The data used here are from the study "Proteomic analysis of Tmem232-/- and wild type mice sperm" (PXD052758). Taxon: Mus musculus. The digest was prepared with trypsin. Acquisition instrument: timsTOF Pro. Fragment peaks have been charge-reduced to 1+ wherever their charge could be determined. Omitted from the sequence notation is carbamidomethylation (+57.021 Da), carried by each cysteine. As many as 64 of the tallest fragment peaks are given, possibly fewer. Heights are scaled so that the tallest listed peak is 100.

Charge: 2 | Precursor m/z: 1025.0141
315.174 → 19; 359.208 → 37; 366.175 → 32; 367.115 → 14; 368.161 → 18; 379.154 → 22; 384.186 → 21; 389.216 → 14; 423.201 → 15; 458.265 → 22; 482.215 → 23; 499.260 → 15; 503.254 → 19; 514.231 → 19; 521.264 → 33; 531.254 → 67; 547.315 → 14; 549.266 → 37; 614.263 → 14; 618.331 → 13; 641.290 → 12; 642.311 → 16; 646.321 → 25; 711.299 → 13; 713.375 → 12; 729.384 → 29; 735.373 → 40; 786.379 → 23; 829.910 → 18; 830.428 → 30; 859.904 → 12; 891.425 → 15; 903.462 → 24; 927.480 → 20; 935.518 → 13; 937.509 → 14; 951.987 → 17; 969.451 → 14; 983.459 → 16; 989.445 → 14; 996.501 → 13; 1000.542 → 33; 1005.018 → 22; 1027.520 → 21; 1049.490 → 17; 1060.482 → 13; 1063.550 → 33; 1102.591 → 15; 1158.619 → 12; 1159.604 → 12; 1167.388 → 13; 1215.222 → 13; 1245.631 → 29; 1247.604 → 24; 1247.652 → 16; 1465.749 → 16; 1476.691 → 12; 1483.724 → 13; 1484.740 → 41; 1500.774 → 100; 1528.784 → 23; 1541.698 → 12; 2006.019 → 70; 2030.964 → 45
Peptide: GSVFSAPSASGTPNKETAGLK(carb)
Match confidence: 20%
Alternative assignments: GSVFSAPSASGTPNK(carb)ETAGLK (confidence 10%)
Neutral mass: 2048.014 Da
Fragment assignments (best match): y_9+ (1000.542) | y_11+ (1158.619) | y_12+ (1245.631) | y_15+ (1500.774) | y_17++ (829.910) | y_18++ (903.462) | y_20++ (996.501) | b_6+ (549.266) | b_7+ (646.321) | b_10+ (891.425) | b_12+ (1049.490) | y_15-NH3+ (1483.724) | b_6-H2O+ (531.254) | b_9-H2O+ (786.379)